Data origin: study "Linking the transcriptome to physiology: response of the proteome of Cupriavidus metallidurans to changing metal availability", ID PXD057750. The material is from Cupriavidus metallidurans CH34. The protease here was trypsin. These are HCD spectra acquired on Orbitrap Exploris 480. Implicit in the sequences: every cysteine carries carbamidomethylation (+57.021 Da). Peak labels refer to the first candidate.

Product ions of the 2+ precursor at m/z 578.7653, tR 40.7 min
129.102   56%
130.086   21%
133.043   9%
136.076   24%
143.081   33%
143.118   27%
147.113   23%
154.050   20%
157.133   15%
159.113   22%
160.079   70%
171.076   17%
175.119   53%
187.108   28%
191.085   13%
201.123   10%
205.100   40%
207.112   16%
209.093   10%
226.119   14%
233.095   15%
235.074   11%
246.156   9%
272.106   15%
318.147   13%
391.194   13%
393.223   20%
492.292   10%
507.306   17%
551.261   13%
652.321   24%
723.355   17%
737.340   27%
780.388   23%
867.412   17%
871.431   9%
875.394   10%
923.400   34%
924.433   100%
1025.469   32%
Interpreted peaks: 175.12 y1 +R | 246.16 y2 +A | 393.22 y3 +F | 492.29 y4 +V | 652.32 y5 +C | 723.36 y6 +A | 780.39 y7 +G | 867.41 y8 +S | 924.43 y9 +G | 233.10 b2 +MT | 272.11 b3-H2O | 205.10 a2 | 133.04 C(cam) immonium
ID: MTGSGACVFAR, confident, 99%
Modifications: only the fixed ones | Formula: C47H77N15O15S2 | Error: -0.4 ppm | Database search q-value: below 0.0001 | From protein: 4-diphosphocytidyl-2-C-methyl-D-erythritol kinase (ispE, Q1LRQ0) | Position in protein: 247-257 | Protein's organism: Cupriavidus metallidurans | Order taken from the database: M1-T2